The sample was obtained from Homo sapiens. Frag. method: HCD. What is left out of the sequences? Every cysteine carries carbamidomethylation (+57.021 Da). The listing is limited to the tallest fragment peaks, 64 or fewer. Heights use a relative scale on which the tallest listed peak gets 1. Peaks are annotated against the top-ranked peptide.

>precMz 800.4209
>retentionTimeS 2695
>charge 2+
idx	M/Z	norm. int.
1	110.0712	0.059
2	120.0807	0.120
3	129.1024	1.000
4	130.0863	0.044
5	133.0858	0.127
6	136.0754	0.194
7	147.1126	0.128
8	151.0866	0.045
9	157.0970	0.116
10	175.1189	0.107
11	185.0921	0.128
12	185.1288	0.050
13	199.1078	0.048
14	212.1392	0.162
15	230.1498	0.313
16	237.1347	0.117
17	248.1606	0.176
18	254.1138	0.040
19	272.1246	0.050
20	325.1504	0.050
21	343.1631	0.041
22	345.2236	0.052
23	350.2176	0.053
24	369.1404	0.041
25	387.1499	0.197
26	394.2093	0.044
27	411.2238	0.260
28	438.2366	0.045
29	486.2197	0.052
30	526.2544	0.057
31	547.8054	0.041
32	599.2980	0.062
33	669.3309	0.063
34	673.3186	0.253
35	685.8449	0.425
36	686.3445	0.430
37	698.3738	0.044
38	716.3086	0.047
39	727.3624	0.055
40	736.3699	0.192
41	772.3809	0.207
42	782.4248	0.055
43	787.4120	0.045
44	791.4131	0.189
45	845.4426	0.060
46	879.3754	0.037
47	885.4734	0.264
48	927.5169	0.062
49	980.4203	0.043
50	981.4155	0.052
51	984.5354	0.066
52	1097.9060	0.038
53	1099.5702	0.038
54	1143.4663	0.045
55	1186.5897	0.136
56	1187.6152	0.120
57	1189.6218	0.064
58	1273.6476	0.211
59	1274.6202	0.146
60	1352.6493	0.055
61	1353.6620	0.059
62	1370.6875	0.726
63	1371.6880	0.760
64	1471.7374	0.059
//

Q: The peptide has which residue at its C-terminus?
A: The residue is lysine (K).

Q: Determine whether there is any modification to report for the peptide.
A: No.

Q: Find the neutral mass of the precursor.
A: It comes to 1598.827 Da, via (m/z − 1.00728) × 2.

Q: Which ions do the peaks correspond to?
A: 120.0807: immonium F | 129.1024: y1-H2O | 130.0863: y1-NH3 | 136.0754: immonium Y | 147.1126: y1 | 157.0970: internal-PS-CO | 185.0921: internal-PS | 199.1078: internal-TP | 212.1392: b2-H2O | 230.1498: b2 | 248.1606: y2 | 254.1138: internal-PSS-H2O | 272.1246: internal-PSS | 387.1499: internal-PSSD | 411.2238: y3 | 486.2197: internal-PSSDV | 526.2544: y4 | 673.3186: y5 | 685.8449: y12++ | 686.3445: y12++ M+1 | 727.3624: b13++ | 736.3699: y13++ | 772.3809: y6 | 791.4131: p-H2O++ | 885.4734: y7 | 927.5169: b9 | 984.5354: y8 | 1099.5702: y9 | 1186.5897: y10 | 1189.6218: b11 | 1273.6476: y11 | 1353.6620: y12-NH3 | 1370.6875: y12 | 1371.6880: y12 M+1 | 1471.7374: y13

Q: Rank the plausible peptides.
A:
1) KTPSSDVLVFDYTK	99%

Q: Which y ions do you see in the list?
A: y1, y2, y3, y4, y5, y6, y7, y8, y9, y10, y11, y12 and y13.